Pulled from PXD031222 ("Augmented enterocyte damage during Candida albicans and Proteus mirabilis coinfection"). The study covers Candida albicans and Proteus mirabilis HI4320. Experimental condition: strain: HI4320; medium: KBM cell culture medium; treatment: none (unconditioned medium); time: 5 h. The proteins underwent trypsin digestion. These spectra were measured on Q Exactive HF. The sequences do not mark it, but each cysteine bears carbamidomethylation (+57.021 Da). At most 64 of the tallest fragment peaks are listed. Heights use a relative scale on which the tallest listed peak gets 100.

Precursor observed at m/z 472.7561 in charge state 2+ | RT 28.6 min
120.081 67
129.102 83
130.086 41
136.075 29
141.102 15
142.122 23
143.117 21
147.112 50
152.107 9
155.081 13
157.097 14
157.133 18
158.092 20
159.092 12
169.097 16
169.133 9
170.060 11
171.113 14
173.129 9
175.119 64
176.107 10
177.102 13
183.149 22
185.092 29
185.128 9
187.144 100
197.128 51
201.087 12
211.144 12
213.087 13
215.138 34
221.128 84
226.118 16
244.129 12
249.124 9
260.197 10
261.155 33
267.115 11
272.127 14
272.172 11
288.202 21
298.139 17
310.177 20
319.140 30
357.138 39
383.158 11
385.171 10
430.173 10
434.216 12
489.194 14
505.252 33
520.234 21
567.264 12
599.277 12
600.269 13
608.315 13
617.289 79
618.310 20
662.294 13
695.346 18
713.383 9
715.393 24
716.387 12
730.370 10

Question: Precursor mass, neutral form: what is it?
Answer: Applying (m/z − 1.00728) × 2 yields 943.498 Da.

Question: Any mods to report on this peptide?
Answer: No reportable modification.

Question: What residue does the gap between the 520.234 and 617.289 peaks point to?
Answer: The difference is 97.055, which corresponds to proline (P), residue mass 97.053.

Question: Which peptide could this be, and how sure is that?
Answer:
#1 ITIPGSDNK	99%

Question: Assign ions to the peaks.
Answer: 129.102 y1-H2O | 130.086 y1-NH3 | 147.112 y1 | 187.144 a2 | 197.128 b2-H2O | 215.138 b2 | 244.129 y2-NH3 | 261.155 y2 | 357.138 internal PGSD | 520.234 y5 | 599.277 y6-H2O | 617.289 y6 | 730.370 y7

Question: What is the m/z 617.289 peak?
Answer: m/z 617.289 represents y6, namely the last 6 residues (PGSDNK), charge 1+.

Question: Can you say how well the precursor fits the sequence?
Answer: The calculated value is m/z 472.7560, and the resulting error is +0.2 ppm.